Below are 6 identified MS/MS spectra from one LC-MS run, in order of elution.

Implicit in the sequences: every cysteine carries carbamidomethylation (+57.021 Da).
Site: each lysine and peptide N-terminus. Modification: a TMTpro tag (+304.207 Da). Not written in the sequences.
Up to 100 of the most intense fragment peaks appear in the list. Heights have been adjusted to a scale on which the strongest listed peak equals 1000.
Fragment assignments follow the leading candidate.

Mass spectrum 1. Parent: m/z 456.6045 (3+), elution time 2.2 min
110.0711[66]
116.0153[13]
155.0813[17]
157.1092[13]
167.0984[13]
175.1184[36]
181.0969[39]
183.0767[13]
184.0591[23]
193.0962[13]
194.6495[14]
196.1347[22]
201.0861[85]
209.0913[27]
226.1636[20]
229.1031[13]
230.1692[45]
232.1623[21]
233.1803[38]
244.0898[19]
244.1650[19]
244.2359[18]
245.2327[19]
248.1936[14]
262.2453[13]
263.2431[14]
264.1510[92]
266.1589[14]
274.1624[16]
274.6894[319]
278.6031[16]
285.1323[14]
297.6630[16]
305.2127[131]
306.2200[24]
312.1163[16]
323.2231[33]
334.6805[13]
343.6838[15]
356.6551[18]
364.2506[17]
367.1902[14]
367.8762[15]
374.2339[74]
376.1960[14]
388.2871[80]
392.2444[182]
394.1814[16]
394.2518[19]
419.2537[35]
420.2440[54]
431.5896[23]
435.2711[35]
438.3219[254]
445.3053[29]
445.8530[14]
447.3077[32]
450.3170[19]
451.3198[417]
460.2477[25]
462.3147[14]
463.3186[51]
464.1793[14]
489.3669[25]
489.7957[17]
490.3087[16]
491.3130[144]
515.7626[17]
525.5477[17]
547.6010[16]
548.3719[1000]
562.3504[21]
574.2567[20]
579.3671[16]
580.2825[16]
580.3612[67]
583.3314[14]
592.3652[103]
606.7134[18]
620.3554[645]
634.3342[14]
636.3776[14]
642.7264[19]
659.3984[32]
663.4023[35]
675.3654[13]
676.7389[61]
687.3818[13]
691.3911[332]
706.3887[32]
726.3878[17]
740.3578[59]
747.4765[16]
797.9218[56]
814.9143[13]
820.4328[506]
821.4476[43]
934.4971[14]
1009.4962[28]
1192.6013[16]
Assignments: 451.3198 is y1 +K | 226.1636 is y1²⁺ | 548.3719 is y2 +P | 274.6894 is y2²⁺ | 392.2444 is b1 +S | 491.3130 is b2 +V | 620.3554 is b3 +E | 691.3911 is b4 +A | 820.4328 is b5 +E | 659.3984 is y3-H2O | 364.2506 is a1 | 463.3186 is a2 | 592.3652 is a3 | 663.4023 is a4 | 183.0767 is internal-EA-H2O | 201.0861 is internal-EA | 305.2127 is whole tag
Sequence: SVEAEPK, 95%

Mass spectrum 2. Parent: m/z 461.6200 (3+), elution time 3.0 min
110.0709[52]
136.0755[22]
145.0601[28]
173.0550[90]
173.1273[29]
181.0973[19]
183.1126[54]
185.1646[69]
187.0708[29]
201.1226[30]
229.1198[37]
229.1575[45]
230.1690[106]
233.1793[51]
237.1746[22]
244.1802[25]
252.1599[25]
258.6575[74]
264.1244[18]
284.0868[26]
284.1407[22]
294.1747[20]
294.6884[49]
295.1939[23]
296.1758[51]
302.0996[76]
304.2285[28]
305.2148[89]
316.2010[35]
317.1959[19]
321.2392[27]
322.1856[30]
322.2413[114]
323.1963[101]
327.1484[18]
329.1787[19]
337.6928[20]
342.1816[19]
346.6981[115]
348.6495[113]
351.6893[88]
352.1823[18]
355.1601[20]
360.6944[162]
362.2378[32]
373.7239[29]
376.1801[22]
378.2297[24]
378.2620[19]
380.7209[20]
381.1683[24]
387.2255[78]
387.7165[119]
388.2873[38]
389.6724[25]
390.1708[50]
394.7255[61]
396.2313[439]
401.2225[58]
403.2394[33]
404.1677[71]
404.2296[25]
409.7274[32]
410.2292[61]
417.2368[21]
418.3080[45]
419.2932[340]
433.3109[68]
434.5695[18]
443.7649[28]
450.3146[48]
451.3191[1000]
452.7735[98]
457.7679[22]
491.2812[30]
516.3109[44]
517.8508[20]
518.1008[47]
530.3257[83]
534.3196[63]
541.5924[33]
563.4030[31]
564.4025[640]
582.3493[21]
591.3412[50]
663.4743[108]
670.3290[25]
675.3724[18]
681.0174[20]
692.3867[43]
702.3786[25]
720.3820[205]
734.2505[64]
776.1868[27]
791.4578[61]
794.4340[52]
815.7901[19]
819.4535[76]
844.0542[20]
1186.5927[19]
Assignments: 451.3191 is y1 +K | 564.4025 is y2 +L | 663.4743 is y3 +V | 362.2378 is b1 +G | 591.3412 is b3 +TQ | 720.3820 is b4 +E | 819.4535 is b5 +V | 433.3109 is y1-H2O | 702.3786 is b4-H2O | 692.3867 is a4 | 791.4578 is a5 | 305.2148 is whole tag
Sequence: GTQEVLK, 95%

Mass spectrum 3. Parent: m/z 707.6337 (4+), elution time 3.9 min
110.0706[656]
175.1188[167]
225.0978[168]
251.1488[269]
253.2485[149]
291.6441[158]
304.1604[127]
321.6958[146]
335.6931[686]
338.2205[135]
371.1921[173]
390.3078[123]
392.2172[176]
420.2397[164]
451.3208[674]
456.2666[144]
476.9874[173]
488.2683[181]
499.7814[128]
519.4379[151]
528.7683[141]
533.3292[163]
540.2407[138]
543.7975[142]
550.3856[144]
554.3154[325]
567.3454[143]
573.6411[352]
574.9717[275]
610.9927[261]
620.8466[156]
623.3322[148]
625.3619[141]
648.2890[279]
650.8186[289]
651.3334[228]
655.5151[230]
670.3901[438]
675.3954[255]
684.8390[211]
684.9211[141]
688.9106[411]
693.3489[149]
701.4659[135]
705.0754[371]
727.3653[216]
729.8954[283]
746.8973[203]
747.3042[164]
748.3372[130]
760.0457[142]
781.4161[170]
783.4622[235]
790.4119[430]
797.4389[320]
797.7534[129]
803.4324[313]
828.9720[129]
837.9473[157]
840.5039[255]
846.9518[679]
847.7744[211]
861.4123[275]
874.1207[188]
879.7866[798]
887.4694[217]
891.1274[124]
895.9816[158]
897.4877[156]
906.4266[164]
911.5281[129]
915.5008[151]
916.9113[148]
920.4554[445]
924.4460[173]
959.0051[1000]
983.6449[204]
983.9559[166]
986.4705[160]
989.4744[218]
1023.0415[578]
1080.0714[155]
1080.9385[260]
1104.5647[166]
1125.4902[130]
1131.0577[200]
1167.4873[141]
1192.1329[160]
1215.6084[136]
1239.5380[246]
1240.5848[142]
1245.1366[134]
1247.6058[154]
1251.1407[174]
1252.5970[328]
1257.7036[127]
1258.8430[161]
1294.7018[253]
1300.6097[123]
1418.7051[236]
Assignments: 451.3208 is y1 +K | 550.3856 is y2 +V | 625.3619 is y8²⁺ | 746.8973 is y10²⁺ +EN | 790.4119 is y11²⁺ +S | 846.9518 is y12²⁺ +I | 915.5008 is y13²⁺ +H | 959.0051 is y14²⁺ +S | 1023.0415 is y15²⁺ +Q | 803.4324 is y18³⁺ +LHI | 420.2397 is b1 +D | 533.3292 is b2 +L | 670.3901 is b3 +H | 335.6931 is b3²⁺ | 783.4622 is b4 +I | 911.5281 is b5 +Q | 456.2666 is b5²⁺ | 499.7814 is b6²⁺ +S | 693.3489 is b15³⁺ | 760.0457 is b17³⁺ +EA | 781.4161 is y11-H2O²⁺ | 837.9473 is y12-H2O²⁺ | 1131.0577 is b17-NH3²⁺ | 110.0706 is imm(H)
Sequence: DLHIQSHISENRDEVEAVK, 99%

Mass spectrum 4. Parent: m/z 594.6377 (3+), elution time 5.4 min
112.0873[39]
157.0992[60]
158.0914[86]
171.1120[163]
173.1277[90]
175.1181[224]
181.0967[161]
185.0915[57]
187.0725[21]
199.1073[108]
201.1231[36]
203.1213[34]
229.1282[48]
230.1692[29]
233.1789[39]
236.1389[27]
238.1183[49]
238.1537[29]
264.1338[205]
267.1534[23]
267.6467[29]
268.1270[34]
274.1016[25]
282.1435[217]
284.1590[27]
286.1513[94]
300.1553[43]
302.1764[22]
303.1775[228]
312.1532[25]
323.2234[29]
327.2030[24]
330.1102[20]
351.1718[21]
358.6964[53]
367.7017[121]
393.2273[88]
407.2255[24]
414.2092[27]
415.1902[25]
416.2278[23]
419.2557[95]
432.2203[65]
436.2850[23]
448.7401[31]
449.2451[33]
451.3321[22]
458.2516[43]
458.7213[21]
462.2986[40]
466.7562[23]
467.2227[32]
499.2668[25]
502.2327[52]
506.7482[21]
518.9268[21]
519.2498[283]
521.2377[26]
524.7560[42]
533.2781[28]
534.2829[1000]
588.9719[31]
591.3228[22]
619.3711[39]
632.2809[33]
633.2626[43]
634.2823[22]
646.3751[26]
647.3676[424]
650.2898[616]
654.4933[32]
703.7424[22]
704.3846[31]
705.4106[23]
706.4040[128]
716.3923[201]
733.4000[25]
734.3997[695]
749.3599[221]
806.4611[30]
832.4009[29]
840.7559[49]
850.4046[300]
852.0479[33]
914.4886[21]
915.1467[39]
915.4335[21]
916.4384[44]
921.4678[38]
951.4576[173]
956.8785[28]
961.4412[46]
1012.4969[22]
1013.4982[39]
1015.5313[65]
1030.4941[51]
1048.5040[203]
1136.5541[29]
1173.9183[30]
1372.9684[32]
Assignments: 175.1181 is y1 +R | 303.1775 is y3 +GA | 432.2203 is y4 +E | 519.2498 is y5 +S | 650.2898 is y6 +M | 749.3599 is y7 +V | 850.4046 is y8 +T | 951.4576 is y9 +T | 1048.5040 is y10 +P | 524.7560 is y10²⁺ | 419.2557 is b1 +N | 534.2829 is b2 +D | 647.3676 is b3 +L | 734.3997 is b4 +S | 158.0914 is y1-NH3 | 229.1282 is y2-NH3 | 286.1513 is y3-NH3 | 414.2092 is y4-H2O | 415.1902 is y4-NH3 | 632.2809 is y6-H2O | 633.2626 is y6-NH3 | 832.4009 is y8-H2O | 467.2227 is y9-H2O²⁺ | 1030.4941 is y10-H2O | 716.3923 is b4-H2O | 914.4886 is b6-H2O | 1015.5313 is b7-H2O | 619.3711 is a3 | 706.4040 is a4 | 171.1120 is internal-PT-CO | 173.1277 is internal-LS-CO | 181.0967 is internal-PT-H2O | 185.0915 is internal-SP | 187.0725 is internal-EG | 199.1073 is internal-PT | 201.1231 is internal-LS | 274.1016 is internal-SEG | 282.1435 is internal-PTT-H2O | 300.1553 is internal-PTT | 112.0873 is imm(R-NH3)
Sequence: NDLSPTTVMSEGAR, 99%

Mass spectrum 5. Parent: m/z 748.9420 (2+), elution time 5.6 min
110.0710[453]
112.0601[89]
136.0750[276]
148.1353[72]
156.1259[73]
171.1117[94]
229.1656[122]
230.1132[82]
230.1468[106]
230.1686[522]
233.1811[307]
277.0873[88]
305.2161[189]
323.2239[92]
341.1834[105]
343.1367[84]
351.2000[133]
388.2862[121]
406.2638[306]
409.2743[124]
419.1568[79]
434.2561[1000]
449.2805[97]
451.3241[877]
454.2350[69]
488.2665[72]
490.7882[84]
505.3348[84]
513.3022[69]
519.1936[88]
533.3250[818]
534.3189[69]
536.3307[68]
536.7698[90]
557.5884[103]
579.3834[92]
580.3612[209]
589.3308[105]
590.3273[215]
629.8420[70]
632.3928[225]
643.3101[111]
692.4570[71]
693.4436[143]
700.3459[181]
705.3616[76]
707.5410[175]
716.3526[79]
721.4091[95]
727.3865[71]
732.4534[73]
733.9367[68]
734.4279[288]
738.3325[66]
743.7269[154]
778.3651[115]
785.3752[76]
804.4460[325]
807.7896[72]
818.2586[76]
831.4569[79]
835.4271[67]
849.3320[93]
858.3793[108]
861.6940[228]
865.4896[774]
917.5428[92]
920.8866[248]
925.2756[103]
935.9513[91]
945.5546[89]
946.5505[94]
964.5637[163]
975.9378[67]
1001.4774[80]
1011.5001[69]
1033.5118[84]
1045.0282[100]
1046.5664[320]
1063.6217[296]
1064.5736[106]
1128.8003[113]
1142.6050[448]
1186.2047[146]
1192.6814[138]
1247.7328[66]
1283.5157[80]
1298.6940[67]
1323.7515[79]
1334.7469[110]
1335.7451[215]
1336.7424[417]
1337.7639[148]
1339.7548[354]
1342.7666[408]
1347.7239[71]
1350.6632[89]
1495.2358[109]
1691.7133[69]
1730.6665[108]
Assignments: 451.3241 is y1 +K | 580.3612 is y2 +E | 693.4436 is y3 +L | 865.4896 is y5 +DG | 964.5637 is y6 +V | 1063.6217 is y7 +V | 434.2561 is b1 +E | 533.3250 is b2 +V | 632.3928 is b3 +V | 804.4460 is b5 +DG | 1046.5664 is b7 +LE | 732.4534 is y4-H2O | 946.5505 is y6-H2O | 406.2638 is a1 | 505.3348 is a2 | 305.2161 is whole tag
Sequence: EVVDGLEK, 98%

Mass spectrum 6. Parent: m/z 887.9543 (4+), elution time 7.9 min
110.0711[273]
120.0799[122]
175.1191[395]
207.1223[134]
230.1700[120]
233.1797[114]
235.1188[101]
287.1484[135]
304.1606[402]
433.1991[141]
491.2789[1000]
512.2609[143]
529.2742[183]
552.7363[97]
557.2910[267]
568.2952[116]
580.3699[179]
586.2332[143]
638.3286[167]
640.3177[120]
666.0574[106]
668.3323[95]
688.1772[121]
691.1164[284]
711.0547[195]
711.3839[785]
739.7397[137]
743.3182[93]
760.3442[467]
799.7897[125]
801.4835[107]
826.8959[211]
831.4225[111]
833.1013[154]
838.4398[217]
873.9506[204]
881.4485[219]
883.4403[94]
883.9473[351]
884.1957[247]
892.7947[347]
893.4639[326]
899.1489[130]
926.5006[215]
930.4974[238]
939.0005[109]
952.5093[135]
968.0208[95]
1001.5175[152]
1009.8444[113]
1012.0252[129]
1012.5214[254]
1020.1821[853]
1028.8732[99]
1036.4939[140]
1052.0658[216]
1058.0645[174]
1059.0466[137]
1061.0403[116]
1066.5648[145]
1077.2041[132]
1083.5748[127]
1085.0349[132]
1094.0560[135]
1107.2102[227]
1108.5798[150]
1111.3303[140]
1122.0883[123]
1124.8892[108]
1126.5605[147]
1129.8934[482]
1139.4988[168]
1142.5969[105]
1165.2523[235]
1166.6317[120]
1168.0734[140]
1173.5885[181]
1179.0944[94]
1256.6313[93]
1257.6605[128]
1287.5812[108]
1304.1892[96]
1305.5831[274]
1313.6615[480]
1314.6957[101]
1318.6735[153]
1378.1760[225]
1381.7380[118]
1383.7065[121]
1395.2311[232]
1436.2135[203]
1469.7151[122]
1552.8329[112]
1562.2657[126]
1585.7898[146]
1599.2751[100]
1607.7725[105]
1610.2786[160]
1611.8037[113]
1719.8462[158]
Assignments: 175.1191 is y1 +R | 304.1606 is y2 +E | 433.1991 is y3 +E | 760.3442 is y6 +PTE | 1036.4939 is y8 +YI | 1305.5831 is y11 +GPD | 826.8959 is y14²⁺ +PHI | 883.4403 is y15²⁺ +I | 1313.6615 is y23²⁺ | 1378.1760 is y24²⁺ +E | 1020.1821 is y26³⁺ +FR | 491.2789 is b2 +AD | 711.0547 is b16³⁺ | 838.4398 is b20³⁺ | 892.7947 is b21³⁺ +Y | 1395.2311 is b22²⁺ +I | 930.4974 is b22³⁺ | 743.3182 is y6-NH3 | 1287.5812 is y11-H2O | 1001.5175 is y17-NH3²⁺ | 1256.6313 is y22-NH3²⁺ | 883.9473 is b13-NH3²⁺ | 1142.5969 is b18-NH3²⁺ | 586.2332 is internal-PTEEE | 110.0711 is imm(H) | 120.0799 is imm(F)
Sequence: ADFREPNAEVPRPIPHIGPDYIPTEEER, 90%

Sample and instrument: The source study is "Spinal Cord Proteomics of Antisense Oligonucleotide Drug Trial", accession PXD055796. Taxon: Homo sapiens. Sample details: run type: fraction series; material: spinal cord tissue; extract: high-pH reversed-phase peptide fraction; fraction: 60. The protease here was trypsin. Instrument used: Orbitrap Astral. Fragmentation used: HCD.